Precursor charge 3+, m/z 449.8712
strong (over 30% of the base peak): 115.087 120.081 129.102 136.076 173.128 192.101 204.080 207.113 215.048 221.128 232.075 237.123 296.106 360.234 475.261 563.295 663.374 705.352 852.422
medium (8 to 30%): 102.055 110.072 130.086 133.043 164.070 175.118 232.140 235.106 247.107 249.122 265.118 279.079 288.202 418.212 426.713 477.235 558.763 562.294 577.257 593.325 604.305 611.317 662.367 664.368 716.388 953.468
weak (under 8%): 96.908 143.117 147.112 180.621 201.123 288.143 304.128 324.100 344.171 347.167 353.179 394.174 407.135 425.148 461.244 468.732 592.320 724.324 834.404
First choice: AC[Carbamidomethyl]YTFTEDGRK (prob. 99%)
Modifications: carbamidomethylation on C2; Chemical formula: C57H86N16O20S; Monoisotopic mass: 1346.5925 Da; Error: -0.5 ppm; Intensity explained: 46%; Backbone bonds with an ion: 8 of 10; Order not shown by the fragments: A1-C2, G9-R10
Peak labels: 102.055 -> imm(E) | 120.081 -> imm(F) | 129.102 -> y1-H2O | 130.086 -> y1-NH3 | 133.043 -> imm(C(cam)) | 136.076 -> imm(Y) | 147.112 -> y1 | 180.621 -> y3^2+ | 204.080 -> a2 | 232.075 -> b2 | 344.171 -> y6-H2O^2+ | 353.179 -> y6^2+ | 360.234 -> y3 | 407.135 -> internal-C[Carbamidomethyl]YT-H2O | 425.148 -> internal-C[Carbamidomethyl]YT | 426.713 -> y7^2+ | 475.261 -> y4 | 477.235 -> y8^2+ | 558.763 -> y9^2+ | 604.305 -> y5 | 705.352 -> y6 | 834.404 -> y7-H2O | 852.422 -> y7 | 953.468 -> y8

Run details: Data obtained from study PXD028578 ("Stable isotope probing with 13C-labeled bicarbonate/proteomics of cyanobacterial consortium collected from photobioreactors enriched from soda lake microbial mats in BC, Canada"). Peptides were produced with trypsin as the protease. Mass spectrometer: Q Exactive. Fragmentation method: HCD.